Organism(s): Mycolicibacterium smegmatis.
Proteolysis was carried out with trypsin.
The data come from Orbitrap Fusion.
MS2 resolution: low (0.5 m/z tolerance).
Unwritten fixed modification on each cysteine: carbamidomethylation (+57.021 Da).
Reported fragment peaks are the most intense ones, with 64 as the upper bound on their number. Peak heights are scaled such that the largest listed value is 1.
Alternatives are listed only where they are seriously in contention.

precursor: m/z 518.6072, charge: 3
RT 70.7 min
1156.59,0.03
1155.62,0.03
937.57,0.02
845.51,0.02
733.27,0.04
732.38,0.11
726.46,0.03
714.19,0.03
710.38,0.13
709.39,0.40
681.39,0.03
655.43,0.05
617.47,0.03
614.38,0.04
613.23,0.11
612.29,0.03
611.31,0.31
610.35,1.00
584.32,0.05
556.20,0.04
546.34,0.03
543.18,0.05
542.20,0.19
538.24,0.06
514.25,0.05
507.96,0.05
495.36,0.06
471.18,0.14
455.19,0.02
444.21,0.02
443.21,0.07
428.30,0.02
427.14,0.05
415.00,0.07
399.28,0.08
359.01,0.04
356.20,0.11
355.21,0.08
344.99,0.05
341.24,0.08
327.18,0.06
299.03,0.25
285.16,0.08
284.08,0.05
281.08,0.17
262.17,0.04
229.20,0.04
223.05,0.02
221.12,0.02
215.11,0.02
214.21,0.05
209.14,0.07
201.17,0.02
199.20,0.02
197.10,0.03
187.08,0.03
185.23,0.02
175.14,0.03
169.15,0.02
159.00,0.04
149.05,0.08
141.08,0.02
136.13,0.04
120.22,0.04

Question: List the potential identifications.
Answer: GRIPADVIDAFHAAT - 0.99

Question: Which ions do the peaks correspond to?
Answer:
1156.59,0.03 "b11 isotope"
1155.62,0.03 "b11"
937.57,0.02 "b9"
845.51,0.02 "y8"
733.27,0.04 "y7 isotope"
732.38,0.11 "y7"
726.46,0.03 "n/a"
714.19,0.03 "n/a"
710.38,0.13 "b7 isotope"
709.39,0.40 "b7"
681.39,0.03 "n/a"
655.43,0.05 "n/a"
617.47,0.03 "y6"
614.38,0.04 "n/a"
613.23,0.11 "n/a"
612.29,0.03 "n/a"
611.31,0.31 "b6 isotope"
610.35,1.00 "b6"
584.32,0.05 "n/a"
556.20,0.04 "n/a"
546.34,0.03 "y5"
543.18,0.05 "n/a"
542.20,0.19 "n/a"
538.24,0.06 "n/a"
514.25,0.05 "n/a"
507.96,0.05 "n/a"
495.36,0.06 "b5"
471.18,0.14 "n/a"
455.19,0.02 "n/a"
444.21,0.02 "n/a"
443.21,0.07 "n/a"
428.30,0.02 "n/a"
427.14,0.05 "n/a"
415.00,0.07 "n/a"
399.28,0.08 "y4"
359.01,0.04 "n/a"
356.20,0.11 "n/a"
355.21,0.08 "b7++"
344.99,0.05 "n/a"
341.24,0.08 "n/a"
327.18,0.06 "b3"
299.03,0.25 "n/a"
285.16,0.08 "n/a"
284.08,0.05 "n/a"
281.08,0.17 "n/a"
262.17,0.04 "y3"
229.20,0.04 "n/a"
223.05,0.02 "n/a"
221.12,0.02 "n/a"
215.11,0.02 "n/a"
214.21,0.05 "b2"
209.14,0.07 "n/a"
201.17,0.02 "n/a"
199.20,0.02 "n/a"
197.10,0.03 "b2-NH3"
187.08,0.03 "n/a"
185.23,0.02 "n/a"
175.14,0.03 "n/a"
169.15,0.02 "n/a"
159.00,0.04 "n/a"
149.05,0.08 "n/a"
141.08,0.02 "n/a"
136.13,0.04 "n/a"
120.22,0.04 "n/a"

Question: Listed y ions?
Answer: y3, y4, y5, y6, y7 and y8.

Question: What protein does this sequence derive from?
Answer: Nucleoid-associated protein Lsr2 (lsr2, I7GA06), residues 100 to 114.